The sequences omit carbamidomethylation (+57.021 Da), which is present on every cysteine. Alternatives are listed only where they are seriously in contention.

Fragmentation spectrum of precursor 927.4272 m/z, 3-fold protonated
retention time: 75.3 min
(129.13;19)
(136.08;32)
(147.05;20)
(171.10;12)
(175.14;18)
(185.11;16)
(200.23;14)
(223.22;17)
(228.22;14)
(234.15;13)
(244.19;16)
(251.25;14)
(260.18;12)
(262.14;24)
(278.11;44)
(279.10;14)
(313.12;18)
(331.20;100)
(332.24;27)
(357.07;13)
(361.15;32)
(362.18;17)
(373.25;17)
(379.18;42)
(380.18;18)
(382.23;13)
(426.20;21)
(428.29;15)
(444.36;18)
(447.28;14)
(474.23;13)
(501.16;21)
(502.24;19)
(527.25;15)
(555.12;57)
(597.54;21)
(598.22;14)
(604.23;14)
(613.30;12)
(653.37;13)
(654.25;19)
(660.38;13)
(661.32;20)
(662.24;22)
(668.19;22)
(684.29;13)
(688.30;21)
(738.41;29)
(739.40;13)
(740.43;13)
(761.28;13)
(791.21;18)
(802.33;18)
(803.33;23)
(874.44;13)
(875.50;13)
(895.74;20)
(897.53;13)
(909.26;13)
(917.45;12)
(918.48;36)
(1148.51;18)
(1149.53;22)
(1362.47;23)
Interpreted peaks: no assignments
Likeliest peptide: unknown

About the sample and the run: Peptides were produced with trypsin as the protease. Mass spectrometer: Orbitrap Fusion Lumos. Fragment m/z values are accurate only to about 0.5.